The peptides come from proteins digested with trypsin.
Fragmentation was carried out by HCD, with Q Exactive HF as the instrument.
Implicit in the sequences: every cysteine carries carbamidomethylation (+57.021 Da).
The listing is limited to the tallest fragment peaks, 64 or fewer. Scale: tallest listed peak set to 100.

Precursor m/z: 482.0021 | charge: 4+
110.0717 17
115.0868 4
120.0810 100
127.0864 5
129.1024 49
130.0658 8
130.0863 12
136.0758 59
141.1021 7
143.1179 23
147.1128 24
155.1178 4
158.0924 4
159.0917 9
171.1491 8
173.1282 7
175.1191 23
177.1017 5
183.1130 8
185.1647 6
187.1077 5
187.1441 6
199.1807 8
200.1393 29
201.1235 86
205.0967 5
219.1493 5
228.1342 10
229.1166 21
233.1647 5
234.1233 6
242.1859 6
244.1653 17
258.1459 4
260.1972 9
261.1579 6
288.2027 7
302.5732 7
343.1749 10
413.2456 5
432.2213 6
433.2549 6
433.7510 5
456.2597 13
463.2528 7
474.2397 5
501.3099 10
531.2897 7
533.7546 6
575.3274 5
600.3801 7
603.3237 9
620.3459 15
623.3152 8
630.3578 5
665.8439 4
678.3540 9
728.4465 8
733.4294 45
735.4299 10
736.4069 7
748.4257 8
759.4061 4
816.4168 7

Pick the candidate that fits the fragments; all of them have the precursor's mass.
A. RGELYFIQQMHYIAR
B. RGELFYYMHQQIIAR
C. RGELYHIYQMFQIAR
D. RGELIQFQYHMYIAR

Best fit: B

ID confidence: confident
Interpreted peaks:
  110.0717 Imm-H
  120.0810 Imm-F
  136.0758 Imm-Y
  158.0924 y1-NH3
  175.1191 y1
  343.1749 b3
  433.2549 y7++
  456.2597 b4
  575.3274 a5
  600.3801 y5
  603.3237 b5
  728.4465 y6